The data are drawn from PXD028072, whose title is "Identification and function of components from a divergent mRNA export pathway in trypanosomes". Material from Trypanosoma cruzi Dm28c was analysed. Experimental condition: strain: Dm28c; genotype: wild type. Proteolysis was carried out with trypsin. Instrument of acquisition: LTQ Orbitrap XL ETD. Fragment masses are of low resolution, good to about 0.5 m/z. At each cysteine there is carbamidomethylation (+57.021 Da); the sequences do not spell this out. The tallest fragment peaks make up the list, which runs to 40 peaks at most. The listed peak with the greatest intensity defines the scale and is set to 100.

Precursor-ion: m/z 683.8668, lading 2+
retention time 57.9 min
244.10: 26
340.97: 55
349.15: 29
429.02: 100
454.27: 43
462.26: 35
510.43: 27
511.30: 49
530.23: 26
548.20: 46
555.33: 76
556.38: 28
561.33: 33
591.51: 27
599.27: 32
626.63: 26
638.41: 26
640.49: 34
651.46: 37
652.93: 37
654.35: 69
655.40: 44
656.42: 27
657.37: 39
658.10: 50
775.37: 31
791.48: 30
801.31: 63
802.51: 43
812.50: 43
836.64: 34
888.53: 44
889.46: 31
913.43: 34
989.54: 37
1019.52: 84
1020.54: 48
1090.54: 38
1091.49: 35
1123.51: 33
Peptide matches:
1. (+26)-SYTTSFVTPIPK (confidence 0.60)
Neutral mass: 1365.719 Da
Explained peaks:
244.10: 26 y_2
340.97: 55 ?
349.15: 29 ?
429.02: 100 ?
454.27: 43 y_4
462.26: 35 ?
510.43: 27 ?
511.30: 49 ?
530.23: 26 ?
548.20: 46 b_5-H2O
555.33: 76 y_5
556.38: 28 y_5 isotope
561.33: 33 ?
591.51: 27 ?
599.27: 32 ?
626.63: 26 ?
638.41: 26 ?
640.49: 34 ?
651.46: 37 ?
652.93: 37 ?
654.35: 69 y_6
655.40: 44 ?
656.42: 27 ?
657.37: 39 ?
658.10: 50 ?
775.37: 31 ?
791.48: 30 ?
801.31: 63 y_7
802.51: 43 ?
812.50: 43 b_7
836.64: 34 ?
888.53: 44 y_8
889.46: 31 y_8 isotope
913.43: 34 b_8
989.54: 37 y_9
1019.52: 84 ?
1020.54: 48 ?
1090.54: 38 y_10
1091.49: 35 ?
1123.51: 33 b_10